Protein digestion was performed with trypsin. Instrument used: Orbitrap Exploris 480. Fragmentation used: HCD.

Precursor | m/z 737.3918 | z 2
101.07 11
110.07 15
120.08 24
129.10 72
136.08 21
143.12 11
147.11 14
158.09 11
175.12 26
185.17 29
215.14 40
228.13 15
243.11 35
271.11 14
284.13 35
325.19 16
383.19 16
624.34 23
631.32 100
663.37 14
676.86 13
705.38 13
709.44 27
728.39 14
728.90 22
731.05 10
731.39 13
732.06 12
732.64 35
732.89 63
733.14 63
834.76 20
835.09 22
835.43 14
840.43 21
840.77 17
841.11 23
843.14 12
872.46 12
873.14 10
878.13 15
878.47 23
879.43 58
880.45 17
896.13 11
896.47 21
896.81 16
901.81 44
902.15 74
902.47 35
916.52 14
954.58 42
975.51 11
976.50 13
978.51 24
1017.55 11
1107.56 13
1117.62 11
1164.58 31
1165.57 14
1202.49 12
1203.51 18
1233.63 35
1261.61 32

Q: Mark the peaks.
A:
y1 +R: 175.12
y5: 663.37
y7 +SE: 879.43
y8 +V: 978.51
y9 +E: 1107.56
y10 +G: 1164.58
y11 +P: 1261.61
y11²⁺: 631.32
y1-NH3: 158.09
a2: 185.17
precursor-H2O²⁺: 728.39
internal PGE: 284.13
internal VPGE: 383.19
F immonium: 120.08

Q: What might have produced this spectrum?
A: LVPGEVSENFNIR (prob. 99%)

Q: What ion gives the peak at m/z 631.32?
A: That peak, m/z 631.32, is y11²⁺: the last 11 residues (PGEVSENFNIR), charge 2+.

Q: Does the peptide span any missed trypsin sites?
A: None.

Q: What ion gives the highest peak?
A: The peak at m/z 631.32 is assigned to y11²⁺, which represents the last 11 residues (PGEVSENFNIR), charge 2+.